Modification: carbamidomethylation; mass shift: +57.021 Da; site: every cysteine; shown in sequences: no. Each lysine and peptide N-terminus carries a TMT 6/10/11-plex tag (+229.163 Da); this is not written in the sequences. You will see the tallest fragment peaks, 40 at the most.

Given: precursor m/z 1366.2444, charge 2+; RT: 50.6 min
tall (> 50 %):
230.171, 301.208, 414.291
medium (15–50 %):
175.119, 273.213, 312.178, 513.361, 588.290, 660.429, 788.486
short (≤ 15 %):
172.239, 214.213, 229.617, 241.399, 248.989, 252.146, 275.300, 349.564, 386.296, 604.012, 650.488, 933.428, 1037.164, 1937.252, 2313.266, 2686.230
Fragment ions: 175.119 y1+, 312.178 y2+, 588.290 y4+, 301.208 b1+, 414.291 b2+, 513.361 b3+, 660.429 b4+, 788.486 b5+, 273.213 a1+, 386.296 a2+, 230.171 tag ion
Peptide: ALVFQPVTELKDQTDFEHR [strong]
Mods: only the fixed ones
Molecular formula: C118[13C]8H197N29[15N]2O36
Monoisotopic mass: 2730.4747 Da
Bonds covered: 8 of 18
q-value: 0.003

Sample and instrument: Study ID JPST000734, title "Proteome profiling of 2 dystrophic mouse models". The sample was sourced from Mus musculus. The sample: strain: C57BL/6 background; material: tibialis anterior muscle; health: mixed: healthy and Duchenne muscular dystrophy models; time: 16 weeks of age; multiplexed genotypes: wild type, mdx, mdx52 (3 mice each); fraction: IEF fraction 69. The proteins underwent trypsin digestion. Spectra were acquired by HCD fragmentation; the instrument was Q Exactive.